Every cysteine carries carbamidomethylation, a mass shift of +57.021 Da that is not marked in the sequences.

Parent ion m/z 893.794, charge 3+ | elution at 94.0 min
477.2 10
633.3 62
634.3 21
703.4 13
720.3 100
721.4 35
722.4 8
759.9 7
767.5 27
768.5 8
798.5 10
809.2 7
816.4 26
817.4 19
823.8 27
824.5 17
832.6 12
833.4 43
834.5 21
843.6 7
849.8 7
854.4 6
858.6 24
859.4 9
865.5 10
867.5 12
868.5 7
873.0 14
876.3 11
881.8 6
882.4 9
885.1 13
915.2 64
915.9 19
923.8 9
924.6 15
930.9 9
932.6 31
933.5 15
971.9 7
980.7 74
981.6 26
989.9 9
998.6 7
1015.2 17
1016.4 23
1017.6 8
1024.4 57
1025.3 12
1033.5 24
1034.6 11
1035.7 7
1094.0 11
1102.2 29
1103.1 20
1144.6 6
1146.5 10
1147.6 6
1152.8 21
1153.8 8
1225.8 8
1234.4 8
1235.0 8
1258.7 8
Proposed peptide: VLYTPEIAENQQM(+15.99)ISLLSPFQNK - 99%
PTMs: oxidation on M13
Formula: C120H191N29O38S
Monoisotopic mass: 2678.3626 Da
Cleavages seen: 12 of 22
Protein match: Protein UshA (ushA, P07024)
Neutral mass: 2678.360 Da
Order not shown by the fragments: V1-L2, P5-I7, A8-E9, N10-Q11, Q12-M13, P19-K23
Peak identities:
m/z 633.3: y5
m/z 720.3: y6
m/z 833.4: y7
m/z 1033.5: y9
m/z 832.6: y14^2
m/z 932.6: y16^2
m/z 1102.2: y19^2
m/z 1152.8: y20^2
m/z 1234.4: y21^2
m/z 477.2: b4
m/z 816.4: b7
m/z 1016.4: b9
m/z 1258.7: b11
m/z 767.5: b13^2
m/z 867.5: b15^2
m/z 980.7: b17^2
m/z 1024.4: b18^2
m/z 998.6: b9-18
m/z 915.2: b16-18^2
m/z 1146.5: y10 or b20^2
m/z 634.3: y5 isotope
m/z 721.4: y6 isotope
m/z 834.5: y7 isotope
m/z 1017.6: b9 isotope
m/z 1034.6: y9 isotope

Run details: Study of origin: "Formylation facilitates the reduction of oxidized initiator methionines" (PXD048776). The sample originates from Escherichia coli. The study asks how formylation or acetylation of initiator methionines affects their oxidation and their enzymatic reduction by methionine sulfoxide reductases. These two runs appear to be in vitro assays of a formylated MobB N-terminal substrate reduced by MsrA or by MsrB. Sample details: method: C18 nanoLC, Orbitrap Fusion Lumos, positive mode, DDA CID. The proteins were cleaved with trypsin. The fragments were produced by CID. Expect fragment mass errors of up to 0.5 m/z.